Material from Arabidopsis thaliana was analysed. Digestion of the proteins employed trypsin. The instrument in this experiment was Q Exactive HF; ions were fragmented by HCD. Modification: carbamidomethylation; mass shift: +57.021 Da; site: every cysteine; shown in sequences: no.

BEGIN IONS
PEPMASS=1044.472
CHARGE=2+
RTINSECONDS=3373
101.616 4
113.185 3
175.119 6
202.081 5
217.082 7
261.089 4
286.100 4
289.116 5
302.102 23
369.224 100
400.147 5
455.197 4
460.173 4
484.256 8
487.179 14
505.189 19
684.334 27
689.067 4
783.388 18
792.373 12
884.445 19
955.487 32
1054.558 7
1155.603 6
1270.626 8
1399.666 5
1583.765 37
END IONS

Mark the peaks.
175.119 y1 +R; 369.224 y3 +PP; 484.256 y4 +D; 684.334 y6 +AE; 783.388 y7 +V; 884.445 y8 +T; 955.487 y9 +A; 1054.558 y10 +V; 1155.603 y11 +T; 1270.626 y12 +D; 1399.666 y13 +E; 1583.765 y15 +PS; 792.373 y15 2+; 217.082 b2 +SE; 505.189 b5 +SNS; 286.100 b3-H2O; 400.147 b4-H2O; 487.179 b5-H2O; 202.081 int SN; 289.116 int SNS

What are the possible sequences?
SESNSPSEDTVATVAEDPPR
P(correct): 99%
Lower-ranked matches: none close